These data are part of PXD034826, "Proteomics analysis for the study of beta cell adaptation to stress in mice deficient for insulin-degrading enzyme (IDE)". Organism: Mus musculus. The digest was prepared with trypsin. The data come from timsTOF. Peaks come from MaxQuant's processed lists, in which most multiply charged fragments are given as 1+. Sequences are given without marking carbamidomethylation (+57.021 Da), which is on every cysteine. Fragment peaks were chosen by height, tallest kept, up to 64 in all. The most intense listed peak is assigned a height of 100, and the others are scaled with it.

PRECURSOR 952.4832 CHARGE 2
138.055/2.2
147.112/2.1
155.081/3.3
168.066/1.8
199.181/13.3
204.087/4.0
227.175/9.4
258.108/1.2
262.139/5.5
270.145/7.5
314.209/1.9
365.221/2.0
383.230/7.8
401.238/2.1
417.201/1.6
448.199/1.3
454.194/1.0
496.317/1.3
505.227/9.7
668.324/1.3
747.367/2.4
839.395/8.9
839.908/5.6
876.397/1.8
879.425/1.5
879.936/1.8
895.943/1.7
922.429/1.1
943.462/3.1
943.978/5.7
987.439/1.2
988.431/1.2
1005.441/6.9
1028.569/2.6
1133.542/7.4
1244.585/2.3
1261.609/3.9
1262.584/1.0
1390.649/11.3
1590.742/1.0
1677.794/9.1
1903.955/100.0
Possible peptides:
  IISSIEQKEENKGGEDK (99%)
Elemental formula: C79H134N22O32 | Theoretical neutral mass: 1902.9535 Da | Matched intensity: 88% | Precursor neutral mass: 1902.952 Da | Order not fixed by the main ion series: N11-K12, G14-E15
Fragment ions: 1903.96 = prec, 199.18 = a2, 1390.65 = y12, 505.23 = y5, 227.18 = b2, 1677.79 = y15, 839.40 = y15++, 383.23 = b4-H2O, 1133.54 = y10, 1005.44 = y9, 943.98 = prec-NH3++, 262.14 = y2, 1261.61 = y11, 943.46 = prec-H2O++, 1028.57 = b9, 747.37 = y7, 1244.59 = y11-NH3, 401.24 = b4, 147.11 = y1, 314.21 = b3, 876.40 = y8, 895.94 = y16++, 417.20 = internal SSIE, 879.43 = b16++, 496.32 = b5-H2O, 448.20 = y4, 258.11 = internal EQ, 988.43 = y9-NH3, 987.44 = y9-H2O, 1590.74 = y14